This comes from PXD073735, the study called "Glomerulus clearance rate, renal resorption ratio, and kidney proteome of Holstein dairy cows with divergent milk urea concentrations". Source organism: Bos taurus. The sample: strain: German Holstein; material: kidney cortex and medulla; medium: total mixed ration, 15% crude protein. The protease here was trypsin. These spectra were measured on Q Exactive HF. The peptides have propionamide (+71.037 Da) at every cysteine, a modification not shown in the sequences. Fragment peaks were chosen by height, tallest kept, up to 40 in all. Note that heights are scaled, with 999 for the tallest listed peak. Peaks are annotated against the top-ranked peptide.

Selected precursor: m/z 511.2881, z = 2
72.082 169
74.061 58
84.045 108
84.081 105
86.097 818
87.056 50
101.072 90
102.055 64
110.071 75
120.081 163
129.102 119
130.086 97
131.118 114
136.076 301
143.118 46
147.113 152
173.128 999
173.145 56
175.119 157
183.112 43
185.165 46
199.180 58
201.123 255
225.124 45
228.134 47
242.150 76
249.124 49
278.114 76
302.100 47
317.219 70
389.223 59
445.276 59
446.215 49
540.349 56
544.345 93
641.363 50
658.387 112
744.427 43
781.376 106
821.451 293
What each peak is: y1 +K = 147.113; y3 +GL = 317.219; y4 +Q = 445.276; y5 +V = 544.345; y6 +N = 658.387; y7 +Y = 821.451; b2 +SL = 201.123; y1-H2O = 129.102; y1-NH3 = 130.086; y6-NH3 = 641.363; b2-H2O = 183.112; a2 = 173.128; int. VQ = 228.134; int. YN = 278.114; immonium V = 72.082; immonium Q-NH3 = 84.045; immonium K-NH3 = 84.081; immonium L/I = 86.097; immonium N = 87.056; immonium Q = 101.072; immonium Y = 136.076
Best hit: SLYNVQGLK
Probability correct: 0.99
Modifications: none | Chemical formula: C46H76N12O14 | Calculated mass: 1020.5604 Da | Error: +1.2 ppm | Explained intensity: 75% | Source protein: Aspartyl/asparaginyl beta-hydroxylase (ASPH, Q28056) | Residues: 559-567 | Taxon: Bos taurus | Residues whose order the peaks leave open: S1-L2, G7-L8